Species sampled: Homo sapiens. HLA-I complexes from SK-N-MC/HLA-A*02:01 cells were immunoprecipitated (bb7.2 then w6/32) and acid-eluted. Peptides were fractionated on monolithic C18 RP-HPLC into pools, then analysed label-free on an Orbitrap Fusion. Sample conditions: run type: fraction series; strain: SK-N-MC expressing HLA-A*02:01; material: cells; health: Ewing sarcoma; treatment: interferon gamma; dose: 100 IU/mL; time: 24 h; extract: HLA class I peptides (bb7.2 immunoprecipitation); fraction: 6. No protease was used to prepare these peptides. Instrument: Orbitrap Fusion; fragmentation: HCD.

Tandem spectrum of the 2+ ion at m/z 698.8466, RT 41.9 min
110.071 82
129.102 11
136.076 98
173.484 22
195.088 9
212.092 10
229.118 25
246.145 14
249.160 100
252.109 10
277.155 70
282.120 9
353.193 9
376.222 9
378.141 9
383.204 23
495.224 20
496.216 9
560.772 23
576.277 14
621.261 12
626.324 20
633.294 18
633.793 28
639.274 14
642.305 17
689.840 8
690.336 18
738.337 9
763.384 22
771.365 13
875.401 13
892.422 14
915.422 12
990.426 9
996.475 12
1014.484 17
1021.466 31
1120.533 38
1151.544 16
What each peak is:
a(2) 249.160
Y immonium 136.076
H immonium 110.071
b(2) 277.155
y(10) 1120.533
y(9) 1021.466
y(2)-NH3 229.118
y(10)(2+) 560.772
y(3) 383.204
y(7) 763.384
y(6) 626.324
precursor-NH3(2+) 690.336
b(11)(2+) 633.294
b(9) 1014.484
b(10) 1151.544
y(2) 246.145
b(10)(2+) 576.277
y(8) 892.422
y(8)-NH3 875.401
b(6) 771.365
b(9)-H2O 996.475
b(8) 915.422
internal HN 252.109
internal HG 195.088
b(3) 376.222
internal HGS 282.120
precursor-H2O(2+) 689.840
Peptide call: YLVEEHGSVHNL
Confidence: 99%
Elemental formula: C62H93N17O20 | Monoisotopic mass: 1395.6783 Da | Precursor error: +0.3 ppm | Share of listed intensity explained: 80% | Backbone bonds with an ion: 9 of 11 | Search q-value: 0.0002 | Organism: Homo sapiens | Stretches of unproven order: Y1-L2, G7-S8